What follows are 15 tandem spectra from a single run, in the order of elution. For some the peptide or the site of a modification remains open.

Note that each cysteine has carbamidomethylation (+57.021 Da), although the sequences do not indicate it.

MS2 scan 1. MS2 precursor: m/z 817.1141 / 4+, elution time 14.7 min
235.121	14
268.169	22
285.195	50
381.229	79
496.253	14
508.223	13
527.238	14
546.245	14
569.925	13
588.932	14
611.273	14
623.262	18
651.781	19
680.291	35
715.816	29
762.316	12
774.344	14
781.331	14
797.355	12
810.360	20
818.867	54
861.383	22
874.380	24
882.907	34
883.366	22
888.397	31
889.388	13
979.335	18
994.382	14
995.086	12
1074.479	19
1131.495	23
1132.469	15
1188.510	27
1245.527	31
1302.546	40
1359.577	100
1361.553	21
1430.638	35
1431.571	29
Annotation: internal PH = 235.121, b2-NH3 = 268.169, b2 = 285.195, y3 = 381.229, y4 = 496.253, b17^3 = 508.223, b18^3 = 527.238, b19^3 = 546.245, b20^3 = 569.925, b21^3 = 588.932, y5 = 611.273, y12^2 = 623.262, y13^2 = 651.781, y14^2 = 680.291, y15^2 = 715.816, y6 = 774.344, b19-NH3^2 = 810.360, b19^2 = 818.867, b21-NH3^2 = 874.380, b21^2 = 882.907, y7 = 888.397, y9 = 1074.479, y10 = 1131.495, y11 = 1188.510, y12 = 1245.527, y13 = 1302.546, y14 = 1359.577, y34-H2O^2 = 1431.571
What it could be:
1) LK[Carbamyl]TDNAGDQHGGGGGGGGGAGAAGGGGGGENYDDPHK: 30%
2) [Carbamyl]-LKTDNAGDQHGGGGGGGGGAGAAGGGGGGENYDDPHK: 10%
The peaks do not settle the modification site.

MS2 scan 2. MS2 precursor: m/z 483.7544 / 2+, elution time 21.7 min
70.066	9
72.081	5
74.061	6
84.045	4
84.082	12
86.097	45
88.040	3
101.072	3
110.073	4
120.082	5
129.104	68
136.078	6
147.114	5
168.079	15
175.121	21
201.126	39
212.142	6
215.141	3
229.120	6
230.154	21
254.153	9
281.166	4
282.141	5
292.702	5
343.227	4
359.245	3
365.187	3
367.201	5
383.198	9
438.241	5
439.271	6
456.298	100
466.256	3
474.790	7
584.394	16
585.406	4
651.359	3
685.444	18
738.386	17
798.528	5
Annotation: imm. V = 72.081, imm. K-NH3 = 84.082, imm. L/I = 86.097, a1 = 88.040, y1-H2O = 129.104, imm. Y = 136.078, y1 = 147.114, a2 = 201.126, b2 = 229.120, y3 = 367.201, y4 = 438.241, y6 = 651.359, y7 = 738.386
What it could be:
1) DLSNVAGYK: 80%

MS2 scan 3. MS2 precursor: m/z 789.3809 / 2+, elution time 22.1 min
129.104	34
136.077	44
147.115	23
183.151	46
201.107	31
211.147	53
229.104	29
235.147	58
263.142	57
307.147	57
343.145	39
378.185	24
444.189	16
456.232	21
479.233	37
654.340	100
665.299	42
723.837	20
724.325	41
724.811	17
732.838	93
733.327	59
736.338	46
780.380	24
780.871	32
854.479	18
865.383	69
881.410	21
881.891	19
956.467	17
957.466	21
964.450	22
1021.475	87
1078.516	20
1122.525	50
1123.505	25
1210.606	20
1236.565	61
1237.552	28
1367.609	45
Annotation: y1-H2O = 129.104, y1 = 147.115, a2 = 183.151, internal PM-CO = 201.107, b2 = 211.147, internal PM = 229.104, y2 = 307.147, internal PMN = 343.145, y3 = 378.185, b4 = 456.232, y4 = 479.233, y6 = 665.299, y14-NH3^2 = 724.325, y14^2 = 732.838, y7 = 736.338, p-NH3^2 = 780.871, y8 = 865.383, y9 = 964.450, y10 = 1021.475, y11 = 1122.525, y12 = 1236.565, y13 = 1367.609
What it could be:
1) LPMNTGVEAGETACK: 99%
PTMs: only the fixed ones
Matched intensity: 63%
Bond coverage: 13 of 14
Species: Homo sapiens

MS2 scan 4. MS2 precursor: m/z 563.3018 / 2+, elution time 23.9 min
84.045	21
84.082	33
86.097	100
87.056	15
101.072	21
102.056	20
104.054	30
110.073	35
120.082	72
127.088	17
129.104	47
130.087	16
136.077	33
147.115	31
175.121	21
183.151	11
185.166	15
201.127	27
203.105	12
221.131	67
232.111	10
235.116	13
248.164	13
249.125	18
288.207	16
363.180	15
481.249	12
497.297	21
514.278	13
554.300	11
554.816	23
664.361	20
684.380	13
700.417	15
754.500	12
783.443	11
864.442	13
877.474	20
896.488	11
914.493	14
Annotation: imm. K-NH3 = 84.082, imm. N = 87.056, imm. F = 120.082, y1-H2O = 129.104, y1-NH3 = 130.087, y1 = 147.115, a2 = 221.131, y2 = 248.164, b2 = 249.125, p-H2O^2 = 554.300, y6 = 664.361, y8 = 877.474
What it could be:
1) TFNVTTVDTK: 75%

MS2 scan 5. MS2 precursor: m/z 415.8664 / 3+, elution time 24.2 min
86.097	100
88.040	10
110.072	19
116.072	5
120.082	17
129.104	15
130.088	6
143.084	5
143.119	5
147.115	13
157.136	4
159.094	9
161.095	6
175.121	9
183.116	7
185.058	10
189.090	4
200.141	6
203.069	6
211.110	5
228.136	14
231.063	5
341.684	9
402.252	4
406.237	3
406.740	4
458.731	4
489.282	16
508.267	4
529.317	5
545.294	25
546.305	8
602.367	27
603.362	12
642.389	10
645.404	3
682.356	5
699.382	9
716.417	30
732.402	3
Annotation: imm. L/I = 86.097, a1 = 88.040, imm. H = 110.072, imm. F = 120.082, y1 = 175.121, a2 = 203.069, b2 = 231.063, y5^2 = 341.684, y7^2 = 458.731, y8^2 = 508.267, y4 = 545.294, y5 = 682.356
What it could be:
1) DDVSFHPCIR: 85%
PTMs: only the fixed ones
Matched intensity: 46%
Bond coverage: 5 of 9
Species: Homo sapiens

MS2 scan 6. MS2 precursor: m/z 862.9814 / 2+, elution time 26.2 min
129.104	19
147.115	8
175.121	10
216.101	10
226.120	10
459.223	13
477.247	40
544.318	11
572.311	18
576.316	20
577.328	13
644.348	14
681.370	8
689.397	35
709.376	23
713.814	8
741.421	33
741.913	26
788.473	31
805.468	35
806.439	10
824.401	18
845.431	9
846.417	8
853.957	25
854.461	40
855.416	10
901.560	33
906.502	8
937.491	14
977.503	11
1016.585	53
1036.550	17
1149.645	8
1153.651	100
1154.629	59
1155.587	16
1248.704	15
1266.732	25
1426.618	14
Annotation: y1 = 175.121, internal SQ = 216.101, b2-H2O = 226.120, b4 = 459.223, y5 = 477.247, a5 = 544.318, b5 = 572.311, y6 = 576.316, y11^2 = 577.328, y7 = 689.397, b6 = 709.376, y14^2 = 741.421, y8 = 788.473, y15^2 = 805.468, b7 = 824.401, p-H2O^2 = 853.957, p-NH3^2 = 854.461, y9 = 901.560, b8 = 937.491, y10 = 1016.585, b9 = 1036.550, b10 = 1149.645, y11 = 1153.651, b11 = 1248.704, y12 = 1266.732
What it could be:
1) DKSQIHDIVLVGGSTR: 99%
PTMs: none
Matched intensity: 74%
Bond coverage: 11 of 15
Species: Homo sapiens

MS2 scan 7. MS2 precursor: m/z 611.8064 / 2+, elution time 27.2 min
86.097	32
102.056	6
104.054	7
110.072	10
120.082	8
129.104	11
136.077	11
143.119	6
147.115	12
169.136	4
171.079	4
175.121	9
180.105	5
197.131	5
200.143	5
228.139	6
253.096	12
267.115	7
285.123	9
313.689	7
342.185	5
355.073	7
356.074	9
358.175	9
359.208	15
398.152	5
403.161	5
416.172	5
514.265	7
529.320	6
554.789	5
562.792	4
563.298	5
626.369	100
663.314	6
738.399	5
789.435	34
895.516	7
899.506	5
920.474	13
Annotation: imm. L/I = 86.097, imm. M = 104.054, imm. Y = 136.077, y1 = 175.121, b4-H2O = 285.123, y6^2 = 313.689, y3-NH3 = 342.185, y3 = 359.208, y5 = 529.320, y6 = 626.369, y7 = 789.435, y8 = 920.474
What it could be:
1) GGSTMYPGLPSR: 90%
PTMs: none
Matched intensity: 57%
Bond coverage: 6 of 11
Species: Homo sapiens

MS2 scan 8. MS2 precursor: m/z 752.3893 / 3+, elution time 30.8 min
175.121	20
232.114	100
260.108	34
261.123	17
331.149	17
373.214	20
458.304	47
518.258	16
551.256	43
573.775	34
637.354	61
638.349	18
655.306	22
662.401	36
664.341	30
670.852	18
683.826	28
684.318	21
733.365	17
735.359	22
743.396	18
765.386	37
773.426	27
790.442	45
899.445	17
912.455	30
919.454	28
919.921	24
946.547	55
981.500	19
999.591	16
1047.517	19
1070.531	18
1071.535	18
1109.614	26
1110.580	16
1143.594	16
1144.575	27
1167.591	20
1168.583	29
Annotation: y4 = 458.304, b11^2 = 573.775, b12^2 = 655.306, y6 = 662.401, b13^2 = 683.826, b14^2 = 733.365, y7-NH3 = 773.426, y7 = 790.442, y9 = 946.547, y10 = 1109.614
What it could be:
1) DADKHHSLGGQYGVQGFPTIK: 90%
PTMs: none
Matched intensity: 30%
Bond coverage: 6 of 20
Species: Homo sapiens

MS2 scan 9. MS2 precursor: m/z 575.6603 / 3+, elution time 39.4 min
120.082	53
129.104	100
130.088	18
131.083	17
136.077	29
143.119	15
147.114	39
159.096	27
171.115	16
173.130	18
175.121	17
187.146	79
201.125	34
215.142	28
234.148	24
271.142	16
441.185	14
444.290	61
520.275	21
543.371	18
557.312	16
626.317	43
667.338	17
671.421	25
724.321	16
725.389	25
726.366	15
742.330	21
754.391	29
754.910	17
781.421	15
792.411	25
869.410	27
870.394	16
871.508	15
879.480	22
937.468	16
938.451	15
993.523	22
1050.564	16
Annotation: y1-H2O = 129.104, y1-NH3 = 130.088, y1 = 147.114, y2 = 234.148, y4 = 444.290, b6 = 626.317, y6 = 671.421, b7 = 725.389, b15-NH3^2 = 781.421, y8 = 871.508, b9-H2O = 937.468, b9-NH3 = 938.451
What it could be:
1) KEN[Deamidated]GPVVETVQVPLSK: 85%
PTMs: deamidation on N3
Matched intensity: 38%
Bond coverage: 7 of 15
Species: Homo sapiens

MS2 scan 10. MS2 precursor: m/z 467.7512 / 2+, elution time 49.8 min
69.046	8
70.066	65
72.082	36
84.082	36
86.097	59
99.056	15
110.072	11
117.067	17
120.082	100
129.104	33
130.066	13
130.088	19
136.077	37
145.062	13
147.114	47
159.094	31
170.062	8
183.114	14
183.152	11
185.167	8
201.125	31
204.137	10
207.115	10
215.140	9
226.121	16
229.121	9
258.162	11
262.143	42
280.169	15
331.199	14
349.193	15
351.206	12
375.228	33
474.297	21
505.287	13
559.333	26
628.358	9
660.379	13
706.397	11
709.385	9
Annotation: -
What it could be: no peptide assigned

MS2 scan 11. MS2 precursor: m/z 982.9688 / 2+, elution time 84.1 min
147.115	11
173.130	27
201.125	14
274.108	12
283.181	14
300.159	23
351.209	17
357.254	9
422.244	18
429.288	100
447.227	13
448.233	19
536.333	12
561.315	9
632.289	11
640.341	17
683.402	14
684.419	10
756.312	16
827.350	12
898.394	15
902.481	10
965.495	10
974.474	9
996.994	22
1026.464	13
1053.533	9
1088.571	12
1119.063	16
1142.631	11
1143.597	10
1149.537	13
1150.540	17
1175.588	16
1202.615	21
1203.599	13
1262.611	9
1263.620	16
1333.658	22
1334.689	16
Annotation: y1 = 147.115, b3 = 274.108, internal PGK = 283.181, y4 = 429.288, y8 = 902.481, y9 = 1088.571, y10 = 1202.615, y11 = 1333.658
What it could be:
1) DGTMNLMNWECAIPGKK: 90%
PTMs: only the fixed ones
Matched intensity: 31%
Bond coverage: 7 of 16
Species: Homo sapiens

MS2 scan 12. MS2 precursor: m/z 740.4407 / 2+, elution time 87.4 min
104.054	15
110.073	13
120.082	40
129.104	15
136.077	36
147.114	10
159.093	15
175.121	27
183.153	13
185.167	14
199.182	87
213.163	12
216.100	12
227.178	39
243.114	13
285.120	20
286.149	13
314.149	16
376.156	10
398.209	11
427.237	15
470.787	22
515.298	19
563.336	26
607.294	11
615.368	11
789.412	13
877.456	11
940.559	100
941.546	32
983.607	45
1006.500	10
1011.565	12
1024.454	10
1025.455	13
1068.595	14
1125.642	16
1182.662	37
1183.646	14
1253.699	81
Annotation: y1 = 175.121, a2 = 199.182, b2 = 227.178, internal AGGG = 243.114, y8^2 = 470.787, y8 = 940.559, y11 = 1125.642, y12 = 1182.662, y13 = 1253.699
What it could be:
1) LIAGGGAPEIELALR: 99%
PTMs: none
Matched intensity: 45%
Bond coverage: 5 of 14
Species: Homo sapiens

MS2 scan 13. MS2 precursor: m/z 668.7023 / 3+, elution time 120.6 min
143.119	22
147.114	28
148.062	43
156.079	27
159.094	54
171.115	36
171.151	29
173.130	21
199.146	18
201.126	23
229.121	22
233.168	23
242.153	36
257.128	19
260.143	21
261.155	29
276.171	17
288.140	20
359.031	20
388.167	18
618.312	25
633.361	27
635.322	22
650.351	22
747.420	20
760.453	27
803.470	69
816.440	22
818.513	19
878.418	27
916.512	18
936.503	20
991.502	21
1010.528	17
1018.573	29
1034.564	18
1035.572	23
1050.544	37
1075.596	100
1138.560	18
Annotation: a2 = 171.151, b2 = 199.146, y5 = 633.361, y7 = 803.470
What it could be:
1) VVDFIDEGVNIGLEVKSK[Carbamyl]: 25%
2) VVDFIDEGVNIGLEVK[Carbamyl]SK: 15%
The peaks do not settle the modification site.

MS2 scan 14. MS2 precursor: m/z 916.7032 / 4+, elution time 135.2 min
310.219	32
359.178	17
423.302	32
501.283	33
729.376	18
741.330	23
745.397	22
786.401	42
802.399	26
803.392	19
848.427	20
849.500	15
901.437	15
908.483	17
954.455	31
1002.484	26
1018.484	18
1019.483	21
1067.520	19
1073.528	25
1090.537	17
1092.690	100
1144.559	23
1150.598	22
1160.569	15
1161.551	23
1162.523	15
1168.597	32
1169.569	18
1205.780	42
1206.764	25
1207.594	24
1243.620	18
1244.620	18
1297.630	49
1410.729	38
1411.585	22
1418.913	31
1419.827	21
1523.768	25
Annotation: b8-H2O = 745.397, y8-NH3 = 1002.484, b21-NH3^2 = 1018.484, y9-NH3 = 1073.528, y9 = 1090.537, b13 = 1207.594
What it could be:
1) HTGPGILSMANAGPNTNGSQFFICTAKTEWLDGK[Carbamyl]: 20%
2) HTGPGILSMANAGPNTNGSQFFICTAK[Carbamyl]TEWLDGK: 5%
The peaks do not settle the modification site.

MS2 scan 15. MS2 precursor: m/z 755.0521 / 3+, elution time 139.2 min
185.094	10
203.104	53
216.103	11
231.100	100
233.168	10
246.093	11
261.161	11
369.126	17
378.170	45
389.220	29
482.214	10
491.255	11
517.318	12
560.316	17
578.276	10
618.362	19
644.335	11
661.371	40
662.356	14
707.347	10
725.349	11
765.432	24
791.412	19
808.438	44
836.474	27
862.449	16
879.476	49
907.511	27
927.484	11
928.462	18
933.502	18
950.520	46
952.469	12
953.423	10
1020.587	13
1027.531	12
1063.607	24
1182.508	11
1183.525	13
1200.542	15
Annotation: a2 = 203.104, b2 = 231.100, internal FL-CO = 233.168, internal MN = 246.093, internal FL = 261.161, b3 = 378.170, y3 = 389.220, b4 = 491.255, y4 = 560.316, b5 = 578.276, y5-NH3 = 644.335, y5 = 661.371, b6-H2O = 707.347, b6 = 725.349, y6-NH3 = 791.412, y6 = 808.438, y7-NH3 = 862.449, y7 = 879.476, y8-NH3 = 933.502, y8 = 950.520, b8-NH3 = 953.423, y9 = 1063.607, b10-H2O = 1182.508, b10-NH3 = 1183.525, b10 = 1200.542
What it could be:
1) TEFLSFMNTELAAFTK[Carbamyl]NQK: 90%
PTMs: carbamylation on K16
Matched intensity: 73%
Bond coverage: 12 of 18
Species: Homo sapiens

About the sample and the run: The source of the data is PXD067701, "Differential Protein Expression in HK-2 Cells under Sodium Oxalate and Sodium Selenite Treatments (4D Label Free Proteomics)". Biological source: Homo sapiens. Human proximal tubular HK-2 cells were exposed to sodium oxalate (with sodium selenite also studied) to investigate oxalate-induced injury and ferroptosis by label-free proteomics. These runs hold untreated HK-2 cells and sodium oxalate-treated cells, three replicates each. Sample conditions: strain: HK-2; material: cells. Protein digestion was performed with trypsin. The instrument in this experiment was Q Exactive; ions were fragmented by HCD.